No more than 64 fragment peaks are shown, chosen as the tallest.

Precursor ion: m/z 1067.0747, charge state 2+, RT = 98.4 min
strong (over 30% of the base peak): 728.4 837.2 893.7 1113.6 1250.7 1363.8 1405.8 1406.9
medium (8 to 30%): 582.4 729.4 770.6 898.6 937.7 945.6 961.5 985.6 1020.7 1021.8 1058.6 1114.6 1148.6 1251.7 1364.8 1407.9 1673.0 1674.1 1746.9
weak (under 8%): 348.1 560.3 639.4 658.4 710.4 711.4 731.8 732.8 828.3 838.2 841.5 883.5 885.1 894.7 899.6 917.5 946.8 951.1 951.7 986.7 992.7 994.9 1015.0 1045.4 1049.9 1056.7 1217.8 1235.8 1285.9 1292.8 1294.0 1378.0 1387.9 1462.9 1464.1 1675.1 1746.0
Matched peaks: 728.4 = y6, 841.5 = y7 +I, 898.6 = y8 +G, 985.6 = y9 +S, 1056.7 = y10 +A, 1113.6 = y11 +G, 1250.7 = y12 +H, 1363.8 = y13 +L, 1462.9 = y14 +V, 1673.0 = y16 +PL, 837.2 = y16++, 893.7 = y17++ +I, 951.1 = y18++ +D, 348.1 = b3 +MTD, 770.6 = b7, 883.5 = b8 +L, 1020.7 = b9 +H, 1148.6 = b11 +GA, 1235.8 = b12 +S, 1292.8 = b13 +G, 1405.8 = b14 +I, 1746.0 = b17 +PQD, 937.7 = b18++ +Q, 710.4 = y6-H2O, 1217.8 = b12-H2O, 1387.9 = b14-H2O, 729.4 = y6 13C, 899.6 = y8 13C, 986.7 = y9 13C, 1021.8 = b9 13C, 1114.6 = y11 13C, 1251.7 = y12 13C, 1364.8 = y13 13C, 1406.9 = b14 13C, 1464.1 = y14 13C, 1674.1 = y16 13C
Peptide candidates:
* MTDIPLVLHGASGIPQDQIK - 99%
Elemental formula: C94H157N25O29S; Calculated mass: 2132.1300 Da; Error: +2.3 ppm; Matched intensity: 80%; Precursor neutral mass: 2132.135 Da; Residues the ladder does not order: M1-T2, P5-L6, P15-D17, I19-K20

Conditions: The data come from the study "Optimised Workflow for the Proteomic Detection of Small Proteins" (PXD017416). Sample: Bacillus subtilis subsp. subtilis str. 168. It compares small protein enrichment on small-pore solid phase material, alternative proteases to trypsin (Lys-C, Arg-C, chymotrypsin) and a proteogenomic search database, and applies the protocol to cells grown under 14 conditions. Experimental condition: strain: 168 trp+; material: cells; extract: trypsin digest; method: LTQ Orbitrap Elite, CID. Cleaved with trypsin. These are CID spectra. Expect fragment mass errors of up to 0.5 m/z.